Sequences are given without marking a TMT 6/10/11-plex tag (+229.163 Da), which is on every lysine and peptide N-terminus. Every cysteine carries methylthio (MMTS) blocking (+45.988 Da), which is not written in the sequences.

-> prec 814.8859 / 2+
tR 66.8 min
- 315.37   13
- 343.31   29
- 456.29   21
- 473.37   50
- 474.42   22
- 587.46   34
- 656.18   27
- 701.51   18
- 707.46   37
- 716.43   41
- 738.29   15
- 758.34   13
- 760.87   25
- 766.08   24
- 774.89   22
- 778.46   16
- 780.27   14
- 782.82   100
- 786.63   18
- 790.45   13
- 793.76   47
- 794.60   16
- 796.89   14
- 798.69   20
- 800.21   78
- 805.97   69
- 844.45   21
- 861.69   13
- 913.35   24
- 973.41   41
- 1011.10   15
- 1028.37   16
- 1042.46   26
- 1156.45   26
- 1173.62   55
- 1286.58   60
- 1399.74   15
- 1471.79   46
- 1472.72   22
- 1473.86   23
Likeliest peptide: LLMEQESSACSR
Est. probability: 99%
Not ruled out: none
Modifications: only the fixed ones
Formula: C62[13C]4H114N17[15N]O23S3
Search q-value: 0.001
Taxon: Homo sapiens
Order not fixed by the main ion series: S7-R12
Ions assigned:
- 315.37   13 = a1
- 343.31   29 = b1
- 456.29   21 = b2
- 473.37   50 = none
- 474.42   22 = none
- 587.46   34 = b3
- 656.18   27 = y6
- 701.51   18 = none
- 707.46   37 = none
- 716.43   41 = b4
- 738.29   15 = none
- 758.34   13 = none
- 760.87   25 = none
- 766.08   24 = none
- 774.89   22 = none
- 778.46   16 = none
- 780.27   14 = none
- 782.82   100 = none
- 786.63   18 = none
- 790.45   13 = none
- 793.76   47 = none
- 794.60   16 = none
- 796.89   14 = none
- 798.69   20 = none
- 800.21   78 = none
- 805.97   69 = prec-H2O 2+
- 844.45   21 = b5
- 861.69   13 = none
- 913.35   24 = y8
- 973.41   41 = b6
- 1011.10   15 = none
- 1028.37   16 = none
- 1042.46   26 = y9
- 1156.45   26 = y10-NH3
- 1173.62   55 = y10
- 1286.58   60 = y11
- 1399.74   15 = none
- 1471.79   46 = none
- 1472.72   22 = none
- 1473.86   23 = none

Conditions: The sample was sourced from Homo sapiens. Digestion was done with trypsin. Which instrument and fragmentation? Orbitrap Fusion Lumos and CID. Fragments were measured at unit resolution, so match them within 0.5 m/z.